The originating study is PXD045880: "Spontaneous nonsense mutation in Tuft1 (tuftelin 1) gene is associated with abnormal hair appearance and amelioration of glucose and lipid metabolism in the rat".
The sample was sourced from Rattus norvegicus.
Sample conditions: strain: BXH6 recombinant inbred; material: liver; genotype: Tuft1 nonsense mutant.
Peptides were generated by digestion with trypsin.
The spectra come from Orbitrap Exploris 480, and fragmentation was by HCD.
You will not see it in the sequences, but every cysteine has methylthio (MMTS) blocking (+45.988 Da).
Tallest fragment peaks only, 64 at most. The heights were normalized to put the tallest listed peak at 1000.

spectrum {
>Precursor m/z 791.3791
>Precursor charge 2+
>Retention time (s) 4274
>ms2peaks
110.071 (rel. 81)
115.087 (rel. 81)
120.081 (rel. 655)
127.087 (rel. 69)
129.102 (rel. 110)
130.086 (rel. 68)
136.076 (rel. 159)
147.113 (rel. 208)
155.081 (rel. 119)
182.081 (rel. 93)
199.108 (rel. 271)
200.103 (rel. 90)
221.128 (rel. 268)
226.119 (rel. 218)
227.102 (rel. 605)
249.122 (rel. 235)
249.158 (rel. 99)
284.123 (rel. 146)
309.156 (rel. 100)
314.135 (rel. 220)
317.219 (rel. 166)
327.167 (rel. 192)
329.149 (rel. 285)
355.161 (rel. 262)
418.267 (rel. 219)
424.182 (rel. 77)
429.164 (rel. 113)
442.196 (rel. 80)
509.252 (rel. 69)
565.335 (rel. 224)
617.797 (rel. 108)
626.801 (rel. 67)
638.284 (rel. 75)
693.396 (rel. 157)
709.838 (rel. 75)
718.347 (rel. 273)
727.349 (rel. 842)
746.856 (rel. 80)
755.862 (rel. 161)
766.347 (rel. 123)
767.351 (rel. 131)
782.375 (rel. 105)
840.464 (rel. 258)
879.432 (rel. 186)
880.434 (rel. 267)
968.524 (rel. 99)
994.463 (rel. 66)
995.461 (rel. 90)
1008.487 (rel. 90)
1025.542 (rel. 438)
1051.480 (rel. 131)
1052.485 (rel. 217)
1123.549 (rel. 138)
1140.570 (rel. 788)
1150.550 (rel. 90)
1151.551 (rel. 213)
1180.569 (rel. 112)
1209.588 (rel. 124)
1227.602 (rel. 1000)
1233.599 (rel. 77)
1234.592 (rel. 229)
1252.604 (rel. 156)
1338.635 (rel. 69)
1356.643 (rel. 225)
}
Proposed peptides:
* AGPESDGQFQFTGIK | 99%
Monoisotopic mass: 1580.7471 Da
Precursor mass error: -2.2 ppm
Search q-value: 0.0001
Observed mass: 1580.744 Da
Order not fixed by the main ion series: G13-I14
Labelled peaks: 147.11 y1; 317.22 y3; 418.27 y4; 565.34 y5; 693.40 y6; 840.46 y7; 968.52 y8; 1025.54 y9; 1140.57 y10; 1227.60 y11; 1356.64 y12; 727.35 y13 2+; 755.86 y14 2+; 226.12 b3; 355.16 b4; 442.20 b5; 129.10 y1-H2O; 130.09 y1-NH3; 1123.55 y10-NH3; 1209.59 y11-H2O; 1338.64 y12-H2O; 718.35 y13-H2O 2+; 746.86 y14-H2O 2+; 424.18 b5-H2O; 327.17 a4; 782.38 p-H2O 2+; 127.09 GP-CO internal; 155.08 GP internal; 199.11 PE-CO internal; 221.13 FT-CO internal; 227.10 PE internal; 249.12 FT internal; 284.12 GPE internal; 314.14 PES internal; 429.16 PESD internal; 120.08 immonium F